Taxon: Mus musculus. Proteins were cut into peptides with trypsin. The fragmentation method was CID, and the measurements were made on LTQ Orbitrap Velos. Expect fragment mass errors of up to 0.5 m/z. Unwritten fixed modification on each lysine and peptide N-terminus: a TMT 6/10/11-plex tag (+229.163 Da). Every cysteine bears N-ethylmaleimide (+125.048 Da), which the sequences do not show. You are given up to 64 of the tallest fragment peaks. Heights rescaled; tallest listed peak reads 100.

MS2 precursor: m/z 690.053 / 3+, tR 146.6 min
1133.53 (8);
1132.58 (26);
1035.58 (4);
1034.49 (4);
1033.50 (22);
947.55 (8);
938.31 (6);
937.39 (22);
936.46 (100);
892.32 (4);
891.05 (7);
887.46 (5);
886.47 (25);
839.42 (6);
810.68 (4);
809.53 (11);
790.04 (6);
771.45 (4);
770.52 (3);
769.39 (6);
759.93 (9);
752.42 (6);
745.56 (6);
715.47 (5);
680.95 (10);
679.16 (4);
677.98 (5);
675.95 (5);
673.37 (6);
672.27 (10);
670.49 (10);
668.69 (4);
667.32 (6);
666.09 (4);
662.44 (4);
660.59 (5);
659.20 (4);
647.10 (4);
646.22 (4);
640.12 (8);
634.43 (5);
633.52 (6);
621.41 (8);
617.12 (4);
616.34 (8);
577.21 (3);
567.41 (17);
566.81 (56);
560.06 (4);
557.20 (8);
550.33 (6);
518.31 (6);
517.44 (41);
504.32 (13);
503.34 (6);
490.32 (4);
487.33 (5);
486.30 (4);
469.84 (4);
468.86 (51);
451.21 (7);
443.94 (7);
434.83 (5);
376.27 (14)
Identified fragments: 451.21 (y3); 468.86 (y8^2+); 517.44 (b7^2+); 550.33 (y4); 566.81 (b8^2+); 621.41 (y5); 670.49 (b4); 752.42 (y6); 759.93 (b12^2+); 771.45 (b5); 809.53 (b13^2+); 839.42 (y7); 886.47 (b6); 887.46 (b6 isotope); 936.46 (y8); 937.39 (y8 isotope); 1033.50 (b7); 1034.49 (b7 isotope); 1035.58 (y9); 1132.58 (b8); 1133.53 (b8 isotope)
Assignment: DVLLTDFVPSMAVYIR
Estimated probability: 99%
Calculated monoisotopic mass: 2067.1277 Da
Intensity explained: 62%
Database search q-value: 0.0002
Source protein: Dehydrogenase/reductase SDR family member 7B (Dhrs7b, Q99J47)
Order not shown by the fragments: D1-L4, Y14-R16